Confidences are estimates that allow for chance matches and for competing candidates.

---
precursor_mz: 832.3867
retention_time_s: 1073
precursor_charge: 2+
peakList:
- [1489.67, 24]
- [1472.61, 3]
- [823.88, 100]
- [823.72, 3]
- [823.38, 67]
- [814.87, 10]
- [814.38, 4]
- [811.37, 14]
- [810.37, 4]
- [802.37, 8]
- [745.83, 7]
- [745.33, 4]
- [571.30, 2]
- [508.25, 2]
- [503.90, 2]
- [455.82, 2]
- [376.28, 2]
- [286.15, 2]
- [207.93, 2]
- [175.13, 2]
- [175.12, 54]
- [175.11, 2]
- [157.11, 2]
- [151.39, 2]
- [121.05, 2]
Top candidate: REEREETPEFADR (0.90)
Mods: none | Elemental formula: C68H106N22O27 | Calculated mass: 1662.7598 Da | Matched intensity: 85% | Backbone bonds with an ion: 4 of 12 | Taxon: Paracoccus denitrificans | Measured neutral mass: 1662.759 Da | Order taken from the database: R1-E2, E3-R4, E5-E9, F10-D12
Peak labels: {"823.88": "prec-17^2", "823.38": "prec-18^2", "175.12": "y1", "1489.67": "b12", "811.37": "b6-18", "745.83": "y12-17^2", "745.33": "b12^2", "286.15": "b2", "157.11": "y1-18", "508.25": "y4", "571.30": "b4"}

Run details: The sample was sourced from Paracoccus denitrificans SD1. Sample details: material: cells. Digestion: trypsin. Instrument: Orbitrap Exploris 480, HCD.